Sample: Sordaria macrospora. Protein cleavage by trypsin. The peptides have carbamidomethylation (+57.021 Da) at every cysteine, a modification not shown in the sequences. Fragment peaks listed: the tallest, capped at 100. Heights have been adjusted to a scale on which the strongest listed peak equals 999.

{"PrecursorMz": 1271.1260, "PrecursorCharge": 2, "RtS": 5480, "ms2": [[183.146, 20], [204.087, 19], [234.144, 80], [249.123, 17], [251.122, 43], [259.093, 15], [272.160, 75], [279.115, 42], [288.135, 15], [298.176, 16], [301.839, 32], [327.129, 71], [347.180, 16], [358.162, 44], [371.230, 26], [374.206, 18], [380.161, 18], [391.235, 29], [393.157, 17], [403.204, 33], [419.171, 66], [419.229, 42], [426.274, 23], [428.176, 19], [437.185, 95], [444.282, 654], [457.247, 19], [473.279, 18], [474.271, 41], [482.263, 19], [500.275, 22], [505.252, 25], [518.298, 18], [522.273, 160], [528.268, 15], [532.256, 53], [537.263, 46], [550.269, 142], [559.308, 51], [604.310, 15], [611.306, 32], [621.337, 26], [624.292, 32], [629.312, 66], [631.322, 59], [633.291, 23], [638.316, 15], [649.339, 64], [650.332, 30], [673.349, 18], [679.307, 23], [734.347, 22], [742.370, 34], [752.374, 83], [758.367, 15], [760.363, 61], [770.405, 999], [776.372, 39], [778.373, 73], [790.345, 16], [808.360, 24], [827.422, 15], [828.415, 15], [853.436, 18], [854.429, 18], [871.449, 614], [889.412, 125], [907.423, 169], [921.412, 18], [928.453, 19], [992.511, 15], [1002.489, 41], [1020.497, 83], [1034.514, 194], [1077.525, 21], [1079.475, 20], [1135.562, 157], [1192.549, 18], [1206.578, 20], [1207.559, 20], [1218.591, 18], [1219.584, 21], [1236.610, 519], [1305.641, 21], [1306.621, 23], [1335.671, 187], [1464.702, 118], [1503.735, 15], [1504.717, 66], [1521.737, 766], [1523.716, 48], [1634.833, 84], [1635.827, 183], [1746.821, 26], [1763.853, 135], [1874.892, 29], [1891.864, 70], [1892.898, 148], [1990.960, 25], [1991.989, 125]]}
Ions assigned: 770.405: y(7) | 1521.737: y(14) | 444.282: y(4) | 871.449: y(8) | 1236.610: y(11) | 1034.514: y(9) | 1335.671: y(12) | 907.423: b(8) | 522.273: a(5) | 1135.562: y(10) | 1892.898: y(17) | 550.269: b(5) | 1763.853: y(16) | 889.412: b(8)-H2O | 1991.989: y(18) | 1464.702: y(13) | 437.185: b(4) | 1634.833: y(15) | 1020.497: b(9) | 752.374: y(14)-H2O²⁺ | 234.144: y(2) | 272.160: internal TGI | 778.373: b(7) | 327.129: internal PND | 419.171: b(4)-H2O | 1504.717: y(14)-NH3 | 649.339: b(6) | 760.363: b(7)-H2O | 631.322: b(6)-H2O | 532.256: b(5)-H2O | 559.308: y(5) | 537.263: internal PNDPL | 358.162: internal VEE | 251.122: a(2) | 279.115: b(2) | 419.229: internal FTGI | 1002.489: b(9)-H2O | 1874.892: y(17)-H2O | 371.230: internal TGIV | 1746.821: y(16)-NH3 | 426.274: y(4)-H2O | 1077.525: b(10) | 1219.584: y(11)-NH3 | 1305.641: b(12) | 1206.578: b(11) | 428.176: internal TPND | 854.429: y(8)-NH3 | 1218.591: y(11)-H2O | 380.161: b(3) | 853.436: y(8)-H2O | 673.349: y(6) | 249.123: internal FT | 298.176: internal PLS | 1503.735: y(14)-H2O | 259.093: internal EE | 992.511: a(9)
Best candidate: MFTGIVEEIGEVTTYTPNDPLSK (confidence 99%)
Calculated mass: 2540.2356 Da; Explained intensity: 85%; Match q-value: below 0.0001; Source protein: Riboflavin synthase (SMACR_05191, A0A8S8ZVS3); Species: Sordaria macrospora